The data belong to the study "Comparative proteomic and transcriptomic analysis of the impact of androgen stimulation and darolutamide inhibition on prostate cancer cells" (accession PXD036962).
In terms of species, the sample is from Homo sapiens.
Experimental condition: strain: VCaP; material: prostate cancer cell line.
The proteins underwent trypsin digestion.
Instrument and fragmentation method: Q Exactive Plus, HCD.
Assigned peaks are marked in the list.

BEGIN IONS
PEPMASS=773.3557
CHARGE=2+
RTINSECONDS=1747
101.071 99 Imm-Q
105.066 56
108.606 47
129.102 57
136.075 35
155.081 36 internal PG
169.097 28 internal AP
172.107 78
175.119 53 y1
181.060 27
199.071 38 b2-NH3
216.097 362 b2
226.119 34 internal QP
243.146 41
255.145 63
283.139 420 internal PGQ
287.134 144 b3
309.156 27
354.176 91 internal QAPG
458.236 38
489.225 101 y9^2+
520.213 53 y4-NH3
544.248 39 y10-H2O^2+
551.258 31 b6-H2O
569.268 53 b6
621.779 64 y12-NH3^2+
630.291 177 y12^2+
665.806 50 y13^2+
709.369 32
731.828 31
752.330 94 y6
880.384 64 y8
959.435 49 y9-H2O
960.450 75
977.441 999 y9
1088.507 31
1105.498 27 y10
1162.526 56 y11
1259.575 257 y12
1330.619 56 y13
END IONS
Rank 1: SQAPGQPGASQW(+31.99)GSR
Est. probability: 0.85
Also possible: anything else (confidence 0.15)
Mods: dioxidation on W12 | Precursor mass error: +0.0 ppm | Matched intensity: 84% | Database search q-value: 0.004 | Protein's organism: Homo sapiens | Measured neutral mass: 1544.697 Da | Order taken from the database: S1-Q2, G8-A9, S10-S14